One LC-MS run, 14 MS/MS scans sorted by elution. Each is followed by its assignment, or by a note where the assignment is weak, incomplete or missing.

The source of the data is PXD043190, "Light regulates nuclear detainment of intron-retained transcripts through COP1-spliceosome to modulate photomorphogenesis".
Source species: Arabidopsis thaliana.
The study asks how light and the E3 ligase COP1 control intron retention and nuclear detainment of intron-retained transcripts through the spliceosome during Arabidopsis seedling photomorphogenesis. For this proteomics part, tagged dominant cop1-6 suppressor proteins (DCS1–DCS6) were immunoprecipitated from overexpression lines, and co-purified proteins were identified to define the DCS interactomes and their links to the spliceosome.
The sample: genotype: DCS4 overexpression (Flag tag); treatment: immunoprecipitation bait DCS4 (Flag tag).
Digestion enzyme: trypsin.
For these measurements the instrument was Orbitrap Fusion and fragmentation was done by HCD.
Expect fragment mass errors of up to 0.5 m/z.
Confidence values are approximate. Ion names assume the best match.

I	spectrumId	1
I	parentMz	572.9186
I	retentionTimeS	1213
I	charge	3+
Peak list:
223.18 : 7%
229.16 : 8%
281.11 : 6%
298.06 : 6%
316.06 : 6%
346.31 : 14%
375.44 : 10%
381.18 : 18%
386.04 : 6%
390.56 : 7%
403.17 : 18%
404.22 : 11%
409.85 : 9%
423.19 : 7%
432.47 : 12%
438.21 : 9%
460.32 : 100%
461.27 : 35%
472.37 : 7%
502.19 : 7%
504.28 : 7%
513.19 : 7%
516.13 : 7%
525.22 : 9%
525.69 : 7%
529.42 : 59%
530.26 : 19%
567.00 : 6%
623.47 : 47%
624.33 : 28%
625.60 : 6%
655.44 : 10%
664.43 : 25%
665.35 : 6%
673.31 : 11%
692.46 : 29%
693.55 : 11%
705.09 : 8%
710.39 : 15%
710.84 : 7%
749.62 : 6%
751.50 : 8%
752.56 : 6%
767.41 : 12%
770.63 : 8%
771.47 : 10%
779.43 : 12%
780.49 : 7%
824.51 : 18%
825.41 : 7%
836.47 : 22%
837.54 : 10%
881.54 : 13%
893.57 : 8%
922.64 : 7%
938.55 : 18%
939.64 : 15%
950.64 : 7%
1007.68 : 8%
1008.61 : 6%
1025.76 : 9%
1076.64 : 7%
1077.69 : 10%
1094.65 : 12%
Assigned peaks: 346.31: y4, 460.32: y6 +GG, 710.39: y8 +SY, 767.41: y9 +G, 824.51: y10 +G, 881.54: y11 +G, 938.55: y12 +G, 472.37: b6, 529.42: b7 +G, 692.46: b8 +Y, 779.43: b9 +S, 836.47: b10 +G, 893.57: b11 +G, 950.64: b12 +G, 1007.68: b13 +G, 1094.65: b14 +S, 432.47: y11-H2O++, 409.85: b10-H2O++, 1076.64: b14-H2O, 664.43: a8, 751.50: a9, 623.47: y7 or y15++, 461.27: y6 M+1, 530.26: b7 M+1, 693.55: b8 M+1, 780.49: b9 M+1, 825.41: y10 M+1, 837.54: b10 M+1, 1008.61: b13 M+1
Possible sequences:
- RSGGGGGYSGGGGSYGGGGGR (confidence 99%)
Modifications: none
Mass error: -1.2 ppm
Share of listed intensity explained: 64%
Measured neutral mass: 1715.734 Da

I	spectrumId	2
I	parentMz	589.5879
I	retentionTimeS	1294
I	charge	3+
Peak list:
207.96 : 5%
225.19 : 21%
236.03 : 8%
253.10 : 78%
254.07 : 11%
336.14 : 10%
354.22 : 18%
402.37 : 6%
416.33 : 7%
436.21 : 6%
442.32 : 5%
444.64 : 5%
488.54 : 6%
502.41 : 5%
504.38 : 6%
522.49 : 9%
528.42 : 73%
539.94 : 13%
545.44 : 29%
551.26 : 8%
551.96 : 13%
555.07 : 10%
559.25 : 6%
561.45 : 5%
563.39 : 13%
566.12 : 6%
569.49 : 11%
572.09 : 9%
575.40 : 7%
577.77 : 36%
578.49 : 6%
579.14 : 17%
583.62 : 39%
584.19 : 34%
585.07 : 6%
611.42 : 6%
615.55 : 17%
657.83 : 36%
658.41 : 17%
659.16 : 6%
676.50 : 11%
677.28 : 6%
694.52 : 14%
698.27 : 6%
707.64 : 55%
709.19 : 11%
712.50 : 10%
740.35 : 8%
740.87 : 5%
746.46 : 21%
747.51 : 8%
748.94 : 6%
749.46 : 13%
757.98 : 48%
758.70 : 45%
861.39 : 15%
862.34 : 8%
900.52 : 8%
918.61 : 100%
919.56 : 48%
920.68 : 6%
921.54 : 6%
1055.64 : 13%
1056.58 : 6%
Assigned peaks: 615.55: y5, 746.46: y6 +M, 861.39: y7 +D, 918.61: y8 +G, 1055.64: y9 +H, 528.42: y9++, 579.14: y10++ +T, 657.83: y12++ +SA, 707.64: y13++ +V, 757.98: y14++ +T, 253.10: b2 +DH, 354.22: b3 +T, 611.42: b6 +VSA, 712.50: b7 +T, 336.14: b3-H2O, 694.52: b7-H2O, 416.33: b8-H2O++, 225.19: a2, 583.62: p-H2O+++, 747.51: y6 M+1, 862.34: y7 M+1, 919.56: y8 M+1, 1056.58: y9 M+1
Possible sequences:
- DHTVSATHGDMDQNT[Dehydrated]R (confidence 50%)
- DHTVSATHGDMD[Dehydrated]QNTR (confidence 30%)
- DHTVSATHGD[Dehydrated]MDQNTR (confidence 5%)
Measured neutral mass: 1765.742 Da

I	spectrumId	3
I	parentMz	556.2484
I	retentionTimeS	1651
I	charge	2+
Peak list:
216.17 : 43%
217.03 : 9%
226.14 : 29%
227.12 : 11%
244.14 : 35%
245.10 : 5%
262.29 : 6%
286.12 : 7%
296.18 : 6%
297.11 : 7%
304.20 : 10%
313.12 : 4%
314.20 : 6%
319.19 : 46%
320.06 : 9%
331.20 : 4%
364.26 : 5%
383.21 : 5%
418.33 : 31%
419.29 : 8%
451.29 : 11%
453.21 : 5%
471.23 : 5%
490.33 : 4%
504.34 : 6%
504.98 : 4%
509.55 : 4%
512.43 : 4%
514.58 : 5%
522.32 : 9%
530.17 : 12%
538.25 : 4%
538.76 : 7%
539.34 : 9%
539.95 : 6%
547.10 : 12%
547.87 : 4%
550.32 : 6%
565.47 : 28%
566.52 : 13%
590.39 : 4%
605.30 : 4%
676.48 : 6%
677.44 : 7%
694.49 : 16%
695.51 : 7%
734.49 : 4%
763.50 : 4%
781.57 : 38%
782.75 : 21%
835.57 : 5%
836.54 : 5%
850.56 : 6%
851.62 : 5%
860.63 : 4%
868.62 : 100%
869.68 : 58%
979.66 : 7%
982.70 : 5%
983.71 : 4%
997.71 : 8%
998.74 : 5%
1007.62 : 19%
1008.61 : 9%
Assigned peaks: 262.29: y2 +DK, 319.19: y3 +G, 565.47: y5 +FV, 781.57: y7 +SE, 868.62: y8 +S, 997.71: y9 +E, 244.14: b2 +NE, 331.20: b3 +S, 763.50: y7-H2O, 979.66: y9-H2O, 226.14: b2-H2O, 313.12: b3-H2O, 314.20: b3-NH3, 216.17: a2, 418.33: b4 or y4, 694.49: y6 or b6, 566.52: y5 M+1, 782.75: y7 M+1, 869.68: y8 M+1, 998.74: y9 M+1
Possible sequences:
- NESSEFVGDK (confidence 99%)
Modifications: none
Mass error: -0.6 ppm
Share of listed intensity explained: 63%
Taxon: Arabidopsis thaliana
Measured neutral mass: 1110.482 Da

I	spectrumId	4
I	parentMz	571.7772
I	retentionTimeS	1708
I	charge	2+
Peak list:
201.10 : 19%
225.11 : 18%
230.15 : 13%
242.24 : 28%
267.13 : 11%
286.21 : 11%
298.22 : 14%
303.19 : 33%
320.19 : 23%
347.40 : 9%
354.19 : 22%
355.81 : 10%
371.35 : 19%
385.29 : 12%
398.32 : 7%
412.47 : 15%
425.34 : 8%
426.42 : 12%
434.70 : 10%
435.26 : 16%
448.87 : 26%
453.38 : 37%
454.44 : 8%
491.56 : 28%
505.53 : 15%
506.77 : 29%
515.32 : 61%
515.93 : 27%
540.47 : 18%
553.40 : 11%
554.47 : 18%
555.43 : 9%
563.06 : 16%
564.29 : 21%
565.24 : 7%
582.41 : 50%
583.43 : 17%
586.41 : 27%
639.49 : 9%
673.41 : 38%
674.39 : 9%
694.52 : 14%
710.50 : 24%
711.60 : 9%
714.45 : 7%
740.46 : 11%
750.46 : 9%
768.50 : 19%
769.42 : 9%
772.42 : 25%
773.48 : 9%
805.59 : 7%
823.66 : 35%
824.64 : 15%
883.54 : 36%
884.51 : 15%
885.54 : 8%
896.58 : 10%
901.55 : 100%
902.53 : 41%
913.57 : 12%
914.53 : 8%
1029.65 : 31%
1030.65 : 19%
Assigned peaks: 320.19: y2 +WD, 586.41: y4 +HE, 673.41: y5 +S, 772.42: y6 +V, 901.55: y7 +E, 1029.65: y8 +K, 515.32: y8++, 242.24: b2 +IK, 371.35: b3 +E, 694.52: b6 +VSH, 823.66: b7 +E, 354.19: b3-NH3, 453.38: b4-NH3, 540.47: b5-NH3, 805.59: b7-H2O, 563.06: p-H2O++, 454.44: b4-NH3 M+1, 674.39: y5 M+1, 773.48: y6 M+1, 824.64: b7 M+1, 902.53: y7 M+1, 1030.65: y8 M+1
Possible sequences:
- IKEVSHEWD (confidence 99%)
Modifications: none
Mass error: -0.5 ppm
Share of listed intensity explained: 48%
Measured neutral mass: 1141.540 Da

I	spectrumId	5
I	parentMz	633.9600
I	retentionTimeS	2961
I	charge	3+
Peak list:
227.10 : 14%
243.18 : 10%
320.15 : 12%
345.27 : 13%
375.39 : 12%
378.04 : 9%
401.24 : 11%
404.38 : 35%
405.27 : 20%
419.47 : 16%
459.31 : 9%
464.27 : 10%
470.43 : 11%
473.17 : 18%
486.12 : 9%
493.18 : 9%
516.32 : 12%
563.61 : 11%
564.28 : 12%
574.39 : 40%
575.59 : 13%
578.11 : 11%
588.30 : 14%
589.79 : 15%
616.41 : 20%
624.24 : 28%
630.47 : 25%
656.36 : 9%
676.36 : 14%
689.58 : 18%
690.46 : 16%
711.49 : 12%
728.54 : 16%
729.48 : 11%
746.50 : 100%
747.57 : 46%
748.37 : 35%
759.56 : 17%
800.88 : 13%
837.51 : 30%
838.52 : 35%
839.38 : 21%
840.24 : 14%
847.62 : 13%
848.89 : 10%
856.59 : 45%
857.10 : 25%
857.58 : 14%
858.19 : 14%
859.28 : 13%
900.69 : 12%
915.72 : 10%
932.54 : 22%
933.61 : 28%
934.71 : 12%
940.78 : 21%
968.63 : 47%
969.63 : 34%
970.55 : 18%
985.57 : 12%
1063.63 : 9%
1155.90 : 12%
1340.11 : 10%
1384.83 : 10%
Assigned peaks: 404.38: y3 +QTR, 574.39: y5 +GL, 689.58: y6 +D, 345.27: y6++, 746.50: y7 +G, 932.54: y8 +W, 1063.63: y9 +M, 856.59: y14++, 837.51: b7, 419.47: b7++, 968.63: b8 +M, 578.11: b9++ +W, 847.62: y14-H2O++, 747.57: y7 M+1, 969.63: b8 M+1
Possible sequences:
- TSTDRFEMWGDGLQTR (confidence 99%)
Modifications: none
Mass error: +0.0 ppm
Share of listed intensity explained: 39%
Taxon: Arabidopsis thaliana
Measured neutral mass: 1898.858 Da

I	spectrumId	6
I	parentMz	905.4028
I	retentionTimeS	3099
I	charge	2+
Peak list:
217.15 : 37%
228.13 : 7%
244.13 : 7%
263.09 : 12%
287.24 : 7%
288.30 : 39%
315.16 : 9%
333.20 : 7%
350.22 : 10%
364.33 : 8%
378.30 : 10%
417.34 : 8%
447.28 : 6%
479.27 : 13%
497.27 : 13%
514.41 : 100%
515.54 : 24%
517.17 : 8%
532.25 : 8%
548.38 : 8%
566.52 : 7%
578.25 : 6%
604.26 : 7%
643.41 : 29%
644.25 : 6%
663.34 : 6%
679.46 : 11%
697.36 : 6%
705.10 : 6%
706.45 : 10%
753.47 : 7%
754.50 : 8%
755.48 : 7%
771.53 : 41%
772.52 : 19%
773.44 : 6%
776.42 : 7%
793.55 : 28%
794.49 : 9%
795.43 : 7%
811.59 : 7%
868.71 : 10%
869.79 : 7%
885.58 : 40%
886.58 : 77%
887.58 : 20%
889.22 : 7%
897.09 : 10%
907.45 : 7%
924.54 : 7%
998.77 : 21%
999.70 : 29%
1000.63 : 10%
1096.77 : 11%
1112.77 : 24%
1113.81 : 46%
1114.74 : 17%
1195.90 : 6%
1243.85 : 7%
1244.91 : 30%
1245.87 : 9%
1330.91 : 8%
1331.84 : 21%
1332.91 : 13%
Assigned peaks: 288.30: y2 +IR, 417.34: y3 +E, 514.41: y4 +P, 643.41: y5 +E, 771.53: y6 +Q, 886.58: y7 +N[Deamidated], 999.70: y8 +L, 1113.81: y9 +N, 1244.91: y10 +M, 1331.84: y11 +S, 217.15: b2 +TD, 364.33: b3 +F, 479.27: b4 +D, 566.52: b5 +S, 697.36: b6 +M, 811.59: b7 +N, 924.54: b8 +L, 497.27: y4-NH3, 753.47: y6-H2O, 754.50: y6-NH3, 548.38: b5-H2O, 679.46: b6-H2O, 793.55: b7-H2O, 907.45: b8-NH3, 515.54: y4 M+1, 644.25: y5 M+1, 772.52: y6 M+1, 794.49: b7-H2O M+1, 887.58: y7 M+1, 1000.63: y8 M+1, 1114.74: y9 M+1, 1245.87: y10 M+1, 1332.91: y11 M+1
Possible sequences:
- TDFDSMNLN[Deamidated]QEPEIR (confidence 85%)
- TDFDSMNLNQ[Deamidated]EPEIR (confidence 10%)
Modifications: deamidation on N9
Mass error: +1.3 ppm
Share of listed intensity explained: 70%
Measured neutral mass: 1808.791 Da

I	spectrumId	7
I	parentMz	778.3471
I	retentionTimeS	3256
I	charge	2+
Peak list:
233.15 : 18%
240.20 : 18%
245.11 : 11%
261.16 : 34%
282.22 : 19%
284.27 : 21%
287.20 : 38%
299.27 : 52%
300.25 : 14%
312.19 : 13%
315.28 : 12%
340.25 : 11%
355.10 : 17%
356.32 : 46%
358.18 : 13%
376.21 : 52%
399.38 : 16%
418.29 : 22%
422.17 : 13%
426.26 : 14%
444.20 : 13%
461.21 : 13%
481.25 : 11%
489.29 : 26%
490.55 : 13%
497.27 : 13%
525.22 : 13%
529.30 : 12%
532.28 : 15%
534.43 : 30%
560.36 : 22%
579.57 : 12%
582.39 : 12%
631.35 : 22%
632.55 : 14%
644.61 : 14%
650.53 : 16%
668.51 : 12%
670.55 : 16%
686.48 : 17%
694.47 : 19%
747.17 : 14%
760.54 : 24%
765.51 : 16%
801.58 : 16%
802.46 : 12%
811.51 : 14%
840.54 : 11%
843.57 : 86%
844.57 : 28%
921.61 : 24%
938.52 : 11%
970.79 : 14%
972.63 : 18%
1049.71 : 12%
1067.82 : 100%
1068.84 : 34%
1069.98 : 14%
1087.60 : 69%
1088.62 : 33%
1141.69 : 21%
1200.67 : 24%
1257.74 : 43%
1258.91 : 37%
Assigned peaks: 287.20: y2 +HM, 418.29: y3 +M, 489.29: y4 +A, 560.36: y5 +A, 631.35: y6 +A, 843.57: y8 +PD, 972.63: y9 +E, 1087.60: y10 +D, 1200.67: y11 +I, 1257.74: y12 +G, 299.27: b3 +NAL, 356.32: b4 +G, 282.22: b3-NH3, 844.57: y8 M+1, 1088.62: y10 M+1, 1258.91: y12 M+1
Possible sequences:
- NALGIDEPDAAAMHM (confidence 99%)
Modifications: none
Mass error: -0.7 ppm
Share of listed intensity explained: 40%
Measured neutral mass: 1554.680 Da

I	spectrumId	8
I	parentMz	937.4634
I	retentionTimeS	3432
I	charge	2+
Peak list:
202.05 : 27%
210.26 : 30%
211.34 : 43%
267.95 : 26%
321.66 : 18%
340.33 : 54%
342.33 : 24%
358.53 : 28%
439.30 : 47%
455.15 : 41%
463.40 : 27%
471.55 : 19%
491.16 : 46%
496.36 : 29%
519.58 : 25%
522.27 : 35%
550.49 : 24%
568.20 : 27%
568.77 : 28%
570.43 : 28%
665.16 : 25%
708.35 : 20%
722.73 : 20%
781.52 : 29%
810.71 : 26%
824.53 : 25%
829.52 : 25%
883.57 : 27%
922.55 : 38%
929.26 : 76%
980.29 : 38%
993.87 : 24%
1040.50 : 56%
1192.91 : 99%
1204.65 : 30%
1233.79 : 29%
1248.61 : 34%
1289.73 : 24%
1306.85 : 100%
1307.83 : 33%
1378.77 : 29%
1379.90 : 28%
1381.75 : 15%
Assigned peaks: 358.53: y3 +HTT, 471.55: y4 +L, 568.77: y5 +P, 883.57: y8 +LSD, 1192.91: y11 +ATH, 1378.77: y12 +W, 496.36: b5, 1306.85: b12, 340.33: y3-H2O, 550.49: y5-H2O, 1289.73: b12-NH3, 1307.83: b12 M+1, 1379.90: y12 M+1
Possible sequences:
- GPLNNWATHLSDPLHTT (confidence 70%)
Measured neutral mass: 1872.912 Da

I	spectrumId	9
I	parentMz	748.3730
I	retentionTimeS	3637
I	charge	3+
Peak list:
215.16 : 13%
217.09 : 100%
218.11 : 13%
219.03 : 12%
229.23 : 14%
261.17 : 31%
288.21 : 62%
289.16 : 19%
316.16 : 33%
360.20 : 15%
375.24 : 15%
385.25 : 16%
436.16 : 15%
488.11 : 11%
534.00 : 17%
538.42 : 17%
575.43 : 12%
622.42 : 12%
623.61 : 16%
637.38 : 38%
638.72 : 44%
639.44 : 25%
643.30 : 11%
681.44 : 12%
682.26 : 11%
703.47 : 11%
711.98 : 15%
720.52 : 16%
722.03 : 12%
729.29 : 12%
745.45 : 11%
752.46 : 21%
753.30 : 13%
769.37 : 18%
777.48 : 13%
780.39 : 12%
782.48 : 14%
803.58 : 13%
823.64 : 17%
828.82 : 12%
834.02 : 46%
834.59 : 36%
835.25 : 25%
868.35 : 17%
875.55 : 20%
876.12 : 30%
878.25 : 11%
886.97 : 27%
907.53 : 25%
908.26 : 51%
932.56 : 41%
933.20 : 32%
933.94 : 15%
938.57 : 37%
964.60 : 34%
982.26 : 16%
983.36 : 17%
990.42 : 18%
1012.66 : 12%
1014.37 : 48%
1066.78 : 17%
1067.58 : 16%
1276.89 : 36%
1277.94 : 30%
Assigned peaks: 288.21: y2 +LR, 637.38: y5 +SFD, 752.46: y6 +D, 938.57: y8 +DA, 534.00: y9++ +K, 1276.89: y11 +PI, 638.72: y11++, 720.52: y12++ +Y, 777.48: y13++ +N, 834.02: y14++ +I, 907.53: y15++ +M[Oxidation], 643.30: y16+++ +L, 217.09: b2 +SE, 316.16: b3 +V, 385.25: y3-H2O, 803.58: b14++ or b7, 753.30: y6 M+1, 1277.94: y11 M+1
Possible sequences:
- SEVLM[Oxidation]INYPIKDADSFDLR with an M+1 precursor (confidence 99%)
Modifications: oxidation on M5
Share of listed intensity explained: 39%
Measured neutral mass: 2242.097 Da (M+1 peak)

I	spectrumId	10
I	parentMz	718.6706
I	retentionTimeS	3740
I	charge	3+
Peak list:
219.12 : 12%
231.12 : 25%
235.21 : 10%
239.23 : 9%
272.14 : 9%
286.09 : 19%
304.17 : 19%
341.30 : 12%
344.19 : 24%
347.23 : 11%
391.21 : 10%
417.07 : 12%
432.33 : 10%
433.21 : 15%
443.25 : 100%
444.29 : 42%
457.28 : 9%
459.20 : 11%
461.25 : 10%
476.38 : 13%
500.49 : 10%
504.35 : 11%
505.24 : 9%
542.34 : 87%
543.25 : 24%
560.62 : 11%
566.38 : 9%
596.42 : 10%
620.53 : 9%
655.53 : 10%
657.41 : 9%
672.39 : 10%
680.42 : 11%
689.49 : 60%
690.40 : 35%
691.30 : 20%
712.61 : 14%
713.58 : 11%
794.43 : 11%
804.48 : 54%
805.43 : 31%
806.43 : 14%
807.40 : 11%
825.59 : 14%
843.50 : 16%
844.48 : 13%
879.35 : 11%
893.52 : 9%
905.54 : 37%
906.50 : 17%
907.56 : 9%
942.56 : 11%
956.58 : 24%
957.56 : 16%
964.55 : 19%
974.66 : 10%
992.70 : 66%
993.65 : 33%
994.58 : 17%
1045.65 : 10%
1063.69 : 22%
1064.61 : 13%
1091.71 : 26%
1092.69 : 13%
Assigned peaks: no ion series assigned
Possible sequences: unidentified
Measured neutral mass: 2152.990 Da

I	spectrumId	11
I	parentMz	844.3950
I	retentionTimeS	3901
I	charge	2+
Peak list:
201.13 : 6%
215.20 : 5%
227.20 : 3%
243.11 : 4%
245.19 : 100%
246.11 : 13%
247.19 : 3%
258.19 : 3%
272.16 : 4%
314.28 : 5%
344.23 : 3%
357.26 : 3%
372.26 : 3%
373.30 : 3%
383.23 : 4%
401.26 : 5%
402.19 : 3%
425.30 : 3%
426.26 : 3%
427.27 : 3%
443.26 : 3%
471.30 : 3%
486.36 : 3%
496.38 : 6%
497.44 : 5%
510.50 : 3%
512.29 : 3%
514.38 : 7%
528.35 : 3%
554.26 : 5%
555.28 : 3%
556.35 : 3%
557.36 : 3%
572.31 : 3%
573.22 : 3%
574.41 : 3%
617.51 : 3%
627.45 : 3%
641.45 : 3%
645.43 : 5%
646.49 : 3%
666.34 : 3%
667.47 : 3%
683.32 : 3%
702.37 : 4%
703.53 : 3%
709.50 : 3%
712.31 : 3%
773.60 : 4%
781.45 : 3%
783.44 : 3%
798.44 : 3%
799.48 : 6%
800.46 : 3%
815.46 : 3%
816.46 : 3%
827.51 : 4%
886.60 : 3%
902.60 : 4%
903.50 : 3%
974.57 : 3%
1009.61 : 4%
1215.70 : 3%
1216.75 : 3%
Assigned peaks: 245.19: y2 +PE, 344.23: y3 +V, 201.13: b2 +SL, 272.16: b3 +A, 401.26: b4 +E, 514.38: b5 +L, 645.43: b6 +M, 773.60: b7 +Q, 902.60: b8 +E, 1215.70: b11 +ANQ, 227.20: y2-H2O, 383.23: b4-H2O, 496.38: b5-H2O, 627.45: b6-H2O, 373.30: a4, 486.36: a5, 646.49: b6 M+1, 1216.75: b11 M+1
Possible sequences:
- SLAELMQEANQEVPE (confidence 99%)
Modifications: none
Mass error: -1.0 ppm
Share of listed intensity explained: 51%
Measured neutral mass: 1686.775 Da

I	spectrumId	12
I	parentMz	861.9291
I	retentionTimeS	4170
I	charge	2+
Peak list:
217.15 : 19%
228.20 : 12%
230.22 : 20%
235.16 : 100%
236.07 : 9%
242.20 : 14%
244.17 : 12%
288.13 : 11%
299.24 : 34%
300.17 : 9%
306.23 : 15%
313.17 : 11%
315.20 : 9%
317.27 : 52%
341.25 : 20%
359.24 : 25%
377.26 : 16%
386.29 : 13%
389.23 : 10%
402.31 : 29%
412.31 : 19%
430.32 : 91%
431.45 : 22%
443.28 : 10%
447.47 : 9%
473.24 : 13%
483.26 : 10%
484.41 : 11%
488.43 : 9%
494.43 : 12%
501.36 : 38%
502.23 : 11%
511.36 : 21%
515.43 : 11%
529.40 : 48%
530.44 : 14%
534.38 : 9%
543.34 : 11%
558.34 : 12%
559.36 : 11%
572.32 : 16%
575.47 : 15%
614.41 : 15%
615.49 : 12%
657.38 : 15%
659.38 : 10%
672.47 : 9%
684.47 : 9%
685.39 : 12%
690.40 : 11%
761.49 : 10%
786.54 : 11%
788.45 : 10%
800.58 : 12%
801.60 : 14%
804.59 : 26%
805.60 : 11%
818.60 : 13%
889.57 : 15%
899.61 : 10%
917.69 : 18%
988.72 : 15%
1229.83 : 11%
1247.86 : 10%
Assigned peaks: 235.16: y2 +SE, 306.23: y3 +A, 377.26: y4 +A, 317.27: b3 +STQ, 430.32: b4 +L, 529.40: b5 +V, 657.38: b6 +Q, 804.59: b7 +F, 917.69: b8 +L, 988.72: b9 +A, 1247.86: b12 +DSG, 217.15: y2-H2O, 359.24: y4-H2O, 788.45: y9-H2O, 299.24: b3-H2O, 412.31: b4-H2O, 511.36: b5-H2O, 786.54: b7-H2O, 899.61: b8-H2O, 402.31: a4, 501.36: a5, 889.57: a8, 431.45: b4 M+1, 530.44: b5 M+1, 805.60: b7 M+1
Possible sequences:
- STQLVQFLADSGVAASE (confidence 99%)
Modifications: none
Mass error: -2.1 ppm
Share of listed intensity explained: 60%
Measured neutral mass: 1721.844 Da

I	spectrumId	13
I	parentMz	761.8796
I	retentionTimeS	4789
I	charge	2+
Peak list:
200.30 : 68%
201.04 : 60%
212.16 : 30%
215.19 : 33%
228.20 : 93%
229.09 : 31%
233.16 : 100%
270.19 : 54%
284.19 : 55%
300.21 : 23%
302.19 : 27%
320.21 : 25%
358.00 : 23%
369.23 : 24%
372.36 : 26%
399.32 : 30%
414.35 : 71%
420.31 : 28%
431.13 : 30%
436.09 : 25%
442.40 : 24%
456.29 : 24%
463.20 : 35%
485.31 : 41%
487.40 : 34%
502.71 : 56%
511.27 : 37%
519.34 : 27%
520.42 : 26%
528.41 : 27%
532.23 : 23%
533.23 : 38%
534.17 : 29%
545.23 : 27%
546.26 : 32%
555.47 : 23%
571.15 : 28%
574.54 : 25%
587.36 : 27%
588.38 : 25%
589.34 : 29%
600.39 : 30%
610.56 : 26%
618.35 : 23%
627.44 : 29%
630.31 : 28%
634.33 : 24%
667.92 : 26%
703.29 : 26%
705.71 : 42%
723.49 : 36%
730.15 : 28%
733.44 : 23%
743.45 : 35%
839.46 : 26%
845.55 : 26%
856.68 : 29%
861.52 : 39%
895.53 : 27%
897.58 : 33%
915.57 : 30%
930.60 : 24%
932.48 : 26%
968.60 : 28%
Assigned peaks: 233.16: y2 +TL, 320.21: y3 +S, 228.20: b2 +NI, 414.35: b3 +W, 485.31: b4 +A, 861.52: b7 +NDF, 932.48: b8 +A, 302.19: y3-H2O, 200.30: a2
Possible sequences:
- NIWANDFAASLSTL (confidence 99%)
Modifications: none
Mass error: -1.1 ppm
Share of listed intensity explained: 23%
Measured neutral mass: 1521.745 Da

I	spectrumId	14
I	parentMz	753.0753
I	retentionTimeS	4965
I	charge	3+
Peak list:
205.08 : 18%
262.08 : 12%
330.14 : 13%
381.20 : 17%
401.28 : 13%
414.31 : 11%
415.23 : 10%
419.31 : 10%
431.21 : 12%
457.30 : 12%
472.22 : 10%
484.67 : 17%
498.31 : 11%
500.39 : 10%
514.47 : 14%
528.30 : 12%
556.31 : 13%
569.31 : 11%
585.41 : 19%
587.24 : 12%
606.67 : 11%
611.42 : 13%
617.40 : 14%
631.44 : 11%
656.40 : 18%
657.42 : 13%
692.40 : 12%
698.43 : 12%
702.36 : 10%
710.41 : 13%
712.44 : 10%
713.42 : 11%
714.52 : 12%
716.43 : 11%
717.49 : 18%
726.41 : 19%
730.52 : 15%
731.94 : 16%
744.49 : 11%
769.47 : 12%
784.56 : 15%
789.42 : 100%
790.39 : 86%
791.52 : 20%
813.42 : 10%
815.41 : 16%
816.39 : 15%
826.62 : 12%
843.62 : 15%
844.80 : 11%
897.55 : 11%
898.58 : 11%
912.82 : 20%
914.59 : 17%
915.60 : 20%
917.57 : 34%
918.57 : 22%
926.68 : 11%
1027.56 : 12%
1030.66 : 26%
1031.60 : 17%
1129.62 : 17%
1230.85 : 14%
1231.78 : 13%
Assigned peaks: 205.08: y2 +AD, 262.08: y3 +G, 692.40: y7, 789.42: y8 +P, 917.57: y9 +K, 1030.66: y10 +L, 1129.62: y11 +V, 1230.85: y12 +T, 401.28: b4, 617.40: b6 +TD, 730.52: b7 +L, 843.62: b8 +L, 914.59: b9 +A, 712.44: b7-H2O, 1027.56: b10 or b20++, 918.57: y9 M+1, 1031.60: y10 M+1, 1231.78: y12 M+1
Possible sequences:
- VVMATDLLALTVLKPPGEFGAD (confidence 99%)
Modifications: none
Mass error: -1.5 ppm
Share of listed intensity explained: 36%
Measured neutral mass: 2256.204 Da